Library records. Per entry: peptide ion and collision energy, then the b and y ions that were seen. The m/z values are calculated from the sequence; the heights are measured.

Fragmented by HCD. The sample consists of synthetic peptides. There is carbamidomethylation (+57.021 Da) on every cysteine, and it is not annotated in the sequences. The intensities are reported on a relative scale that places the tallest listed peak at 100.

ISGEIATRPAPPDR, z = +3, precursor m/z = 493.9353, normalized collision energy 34
175.119 13 y1
201.123 6 b2
387.187 2 b4
455.249 2 y8^2+
484.251 2 y4
490.767 8 y9^2+
547.309 15 y10^2+
611.831 3 y11^2+
640.341 51 y12^2+
652.341 8 y6
653.344 3 b13^2+
683.857 100 y13^2+

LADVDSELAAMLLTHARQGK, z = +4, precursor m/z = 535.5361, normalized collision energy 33
147.113 5 y1
185.128 18 b2
204.134 4 y2
300.155 15 b3
332.193 2 y3
348.699 8 y6^2+
385.554 1 y10^3+
399.224 22 b4
409.233 2 y11^3+
455.764 24 y8^2+
488.294 7 y4
512.307 41 y9^2+
514.251 11 b5
559.331 17 y5
577.827 47 y10^2+
601.283 7 b6
613.345 85 y11^2+
648.864 100 y12^2+
696.390 27 y6
705.406 37 y13^2+
730.325 26 b7
769.927 10 y14^2+
797.438 38 y7
813.443 15 y15^2+
843.409 8 b8
870.957 29 y16^2+
910.522 22 y8
914.447 2 b9
920.491 2 y17^2+
1023.606 8 y9
1154.646 4 y10
1225.683 2 y11

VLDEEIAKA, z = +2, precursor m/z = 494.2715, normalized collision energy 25
213.160 30 b2
218.150 6 y2
289.187 5 y3
328.187 4 b3
402.271 3 y4
444.737 4 y8^2+
449.748 3 b8^2+
457.229 1 b4
531.314 5 y5
586.272 3 b5
660.356 9 y6
699.356 2 b6
770.393 4 b7
775.383 100 y7
888.467 27 y8

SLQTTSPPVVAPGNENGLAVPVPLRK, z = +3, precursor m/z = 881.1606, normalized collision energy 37
147.113 1 y1
201.123 34 b2
303.214 3 y2
329.182 19 b3
355.240 2 y6^2+
416.298 1 y3
430.230 10 b4
513.351 39 y4
531.277 2 b5
612.419 3 y5
709.472 100 y6
732.420 2 y14^2+
780.946 15 y15^2+
808.540 19 y7
816.465 8 y16^2+
865.999 1 y17^2+
879.577 27 y8
964.060 6 y19^2+
992.661 4 y9
1012.586 35 y20^2+
1049.683 9 y10
1163.726 11 y11
1292.769 4 y12
1406.811 2 y13
1463.833 9 y14
1560.886 75 y15
1631.923 26 y16
1730.991 11 y17
1830.060 2 y18
1927.112 5 y19

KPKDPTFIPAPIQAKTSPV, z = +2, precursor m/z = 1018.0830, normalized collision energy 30
215.139 36 y2
226.155 39 b2
302.171 11 y3
354.250 18 b3
469.277 73 b4
531.314 26 y5
596.840 12 b11^2+
602.351 14 y6
717.411 14 b13^2+
730.409 11 y7
752.930 16 b14^2+
814.446 20 b7
816.977 23 b15^2+
867.501 37 b16^2+
905.509 10 y17^2+
911.017 58 b17^2+
927.530 100 b8
940.546 20 y9
954.035 6 y18^2+
1095.620 35 b10
1108.636 60 y11
1221.720 9 y12
1305.757 19 b12
1433.815 12 b13
1504.852 9 b14
1566.889 24 y15

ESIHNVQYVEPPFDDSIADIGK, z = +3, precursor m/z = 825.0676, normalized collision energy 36
147.113 34 y1
204.134 100 y2
317.218 65 y3
404.701 11 b7^2+
432.245 35 y4
467.225 48 b4
503.282 30 y5
581.268 88 b5
589.290 28 y11^2+
637.817 99 y12^2+
680.336 79 b6
703.398 23 y7
808.395 92 b7
818.425 15 y8
933.452 29 y9
971.458 63 b8
1070.526 17 b9
1072.518 13 y19^2+
1080.521 24 y10
1177.573 39 y11
1199.569 26 b10
1274.626 41 y12

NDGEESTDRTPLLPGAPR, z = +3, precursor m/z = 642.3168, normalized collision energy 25
230.077 30 b2
249.145 47 y5^2+
287.099 5 b3
305.687 5 y6^2+
400.230 4 y4
410.756 8 y8^2+
416.141 11 b4
497.283 100 y5
502.699 2 b9^2+
539.330 4 y10^2+
545.184 5 b5
553.223 7 b10^2+
596.844 4 y11^2+
601.750 4 b11^2+
610.367 11 y6
647.367 10 y12^2+
658.292 20 b12^2+
690.883 36 y13^2+
714.834 14 b13^2+
723.451 3 y7
755.405 48 y14^2+
763.360 2 b14^2+
819.926 14 y15^2+
820.504 8 y8
848.437 69 y16^2+
905.950 11 y17^2+
1105.439 6 b10
1315.576 6 b12
1428.660 7 b13

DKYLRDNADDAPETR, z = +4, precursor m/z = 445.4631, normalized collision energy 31
175.119 10 y1
244.129 10 b2
251.635 76 y4^2+
276.167 43 y2
396.206 1 b6^2+
405.209 44 y3
407.193 6 b3
453.227 9 b7^2+
488.746 13 b8^2+
502.262 100 y4
520.277 1 b4
546.259 29 b9^2+
573.299 3 y5
603.773 51 b10^2+
630.284 1 y11^2+
639.291 4 b11^2+
676.378 2 b5
791.405 2 b6
905.448 1 b7
976.485 1 b8
1206.539 2 b10

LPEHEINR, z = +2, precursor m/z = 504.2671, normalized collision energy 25
175.119 2 y1
211.144 6 b2
289.162 1 y2
334.677 9 y5^2+
340.187 4 b3
399.199 10 y6^2+
402.246 4 y3
447.725 100 y7^2+
477.246 2 b4
531.289 7 y4
606.288 2 b5
668.347 12 y5
797.390 13 y6
894.443 5 y7

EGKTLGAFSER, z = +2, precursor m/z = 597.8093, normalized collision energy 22
175.119 10 y1
304.162 2 y2
315.166 18 b3
391.194 10 y3
416.214 25 b4
504.777 39 y9^2+
529.298 34 b5
533.288 55 y10^2+
538.262 21 y4
586.320 4 b6
609.299 13 y5
657.357 5 b7
666.321 100 y6
779.405 50 y7
804.425 3 b8
880.452 80 y8
1020.500 4 b10

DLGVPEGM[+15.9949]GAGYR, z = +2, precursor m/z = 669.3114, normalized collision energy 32
175.119 2 y1
229.118 33 b2
286.140 87 b3
385.208 7 b4
395.204 2 y3
477.211 52 y9^2+
523.262 4 y5
526.745 1 y10^2+
727.319 12 y7
856.362 6 y8
872.382 2 b9
953.415 100 y9